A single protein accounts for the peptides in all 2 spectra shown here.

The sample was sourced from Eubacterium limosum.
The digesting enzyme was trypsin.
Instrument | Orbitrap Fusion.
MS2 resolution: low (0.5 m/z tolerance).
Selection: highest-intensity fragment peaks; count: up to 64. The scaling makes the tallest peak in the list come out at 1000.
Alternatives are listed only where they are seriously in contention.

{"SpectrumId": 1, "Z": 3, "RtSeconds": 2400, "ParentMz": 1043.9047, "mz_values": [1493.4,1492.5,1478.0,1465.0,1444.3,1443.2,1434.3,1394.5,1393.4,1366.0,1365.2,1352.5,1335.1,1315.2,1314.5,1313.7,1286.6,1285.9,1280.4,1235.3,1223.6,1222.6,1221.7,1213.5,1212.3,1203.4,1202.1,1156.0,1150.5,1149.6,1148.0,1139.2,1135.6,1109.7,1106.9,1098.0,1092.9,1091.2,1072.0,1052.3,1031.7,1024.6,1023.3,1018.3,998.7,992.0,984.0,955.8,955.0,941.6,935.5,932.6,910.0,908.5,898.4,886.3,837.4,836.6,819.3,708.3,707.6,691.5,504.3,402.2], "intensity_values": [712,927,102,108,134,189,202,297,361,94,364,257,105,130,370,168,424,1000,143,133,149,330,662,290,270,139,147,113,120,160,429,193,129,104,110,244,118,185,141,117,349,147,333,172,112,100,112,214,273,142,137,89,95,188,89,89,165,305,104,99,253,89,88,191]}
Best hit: TVILPLVDKEIPVVADDYVDVEFGTGVVK
Conf.: 99%
Fragment ions: 402.2: y(4), 707.6: y(7), 836.6: y(8), 935.5: y(9), 1149.6: y(11), 955.0: y(18)²⁺, 1352.5: y(25)²⁺, 1221.7: b(11), 910.0: b(17)²⁺, 1098.0: b(20)²⁺, 1148.0: b(21)²⁺, 1212.3: b(22)²⁺, 1285.9: b(23)²⁺, 1314.5: b(24)²⁺, 1365.2: b(25)²⁺, 1393.4: b(26)²⁺, 1443.2: b(27)²⁺, 1492.5: b(28)²⁺, 1031.7: b(19)-H2O²⁺, 1203.4: b(22)-H2O²⁺, 837.4: y(8) isotope, 1150.5: y(11) isotope, 1222.6: b(11) isotope

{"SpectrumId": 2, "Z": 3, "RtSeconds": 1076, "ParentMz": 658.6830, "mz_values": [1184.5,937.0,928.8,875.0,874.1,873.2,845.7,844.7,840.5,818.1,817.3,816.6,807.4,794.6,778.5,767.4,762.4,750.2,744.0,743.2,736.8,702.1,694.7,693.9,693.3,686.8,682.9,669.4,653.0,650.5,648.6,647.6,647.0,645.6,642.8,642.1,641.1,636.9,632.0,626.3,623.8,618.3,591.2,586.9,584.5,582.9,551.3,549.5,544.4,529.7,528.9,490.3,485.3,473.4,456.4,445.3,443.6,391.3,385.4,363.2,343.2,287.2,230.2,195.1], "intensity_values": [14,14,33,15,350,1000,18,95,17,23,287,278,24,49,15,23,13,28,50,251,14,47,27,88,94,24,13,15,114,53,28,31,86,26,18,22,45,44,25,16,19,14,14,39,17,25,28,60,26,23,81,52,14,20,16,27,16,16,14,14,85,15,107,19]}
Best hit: TQLFVITDSAAHGELMLK
Conf.: 99%
Fragment ions: 528.9: y(10)²⁺, 636.9: y(12)²⁺, 693.3: y(13)²⁺, 743.2: y(14)²⁺, 816.6: y(15)²⁺, 873.2: y(16)²⁺, 230.2: b(2), 343.2: b(3), 490.3: b(4), 807.4: y(15)-H2O²⁺, 473.4: b(4)-NH3, 653.0: parent-H2O³⁺

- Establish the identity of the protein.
  Valine--tRNA ligase (valS, A0ABT5UJI0).

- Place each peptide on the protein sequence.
  TVILPLVDKEIPVVADDYVDVEFGTGVVK (243-271), TQLFVITDSAAHGELMLK (750-767).

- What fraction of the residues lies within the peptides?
  47 of its 878 residues (5%).